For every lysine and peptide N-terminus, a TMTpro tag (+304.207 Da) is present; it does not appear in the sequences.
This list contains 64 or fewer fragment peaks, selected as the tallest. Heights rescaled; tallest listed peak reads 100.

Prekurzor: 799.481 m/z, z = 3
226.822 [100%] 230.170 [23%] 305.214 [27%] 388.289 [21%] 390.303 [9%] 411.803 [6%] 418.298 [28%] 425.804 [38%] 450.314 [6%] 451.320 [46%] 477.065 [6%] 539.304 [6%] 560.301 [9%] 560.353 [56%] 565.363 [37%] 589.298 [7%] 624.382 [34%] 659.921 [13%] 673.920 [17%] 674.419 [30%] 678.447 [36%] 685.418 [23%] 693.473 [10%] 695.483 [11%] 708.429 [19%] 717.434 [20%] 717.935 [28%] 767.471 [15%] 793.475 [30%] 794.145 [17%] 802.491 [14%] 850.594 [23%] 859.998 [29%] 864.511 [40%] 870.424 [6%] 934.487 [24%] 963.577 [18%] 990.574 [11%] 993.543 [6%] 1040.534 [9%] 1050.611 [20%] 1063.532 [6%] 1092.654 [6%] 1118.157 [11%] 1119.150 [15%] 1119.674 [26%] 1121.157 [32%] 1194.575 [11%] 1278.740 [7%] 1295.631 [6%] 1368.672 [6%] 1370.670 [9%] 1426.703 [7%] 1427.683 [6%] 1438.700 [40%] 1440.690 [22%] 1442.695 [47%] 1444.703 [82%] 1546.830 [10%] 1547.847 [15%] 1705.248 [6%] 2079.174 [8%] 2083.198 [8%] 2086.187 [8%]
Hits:
1. LKPGDQVSVADLNK: 99%
PTMs: only the fixed ones; Chemical formula: C88[13C]21H185N21[15N]6O31; Cleavages seen: 11 of 13; Precursor neutral mass: 2395.421 Da; Stretches of unproven order: P3-D5
Peak annotations:
451.320,y1
565.363,y2
678.447,y3
793.475,y4
864.511,y5
963.577,y6
1050.611,y7
1546.830,y12
418.298,b1
850.594,b2
425.804,b2(2+)
560.353,b5(2+)
624.382,b6(2+)
673.920,b7(2+)
717.434,b8(2+)
802.491,b10(2+)
859.998,b11(2+)
708.429,b8-H2O(2+)
390.303,a1
305.214,tag ion
717.935,b8(2+) M+1
1547.847,y12 M+1

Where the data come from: Protease used: trypsin. MS/MS acquired on Orbitrap Fusion Lumos.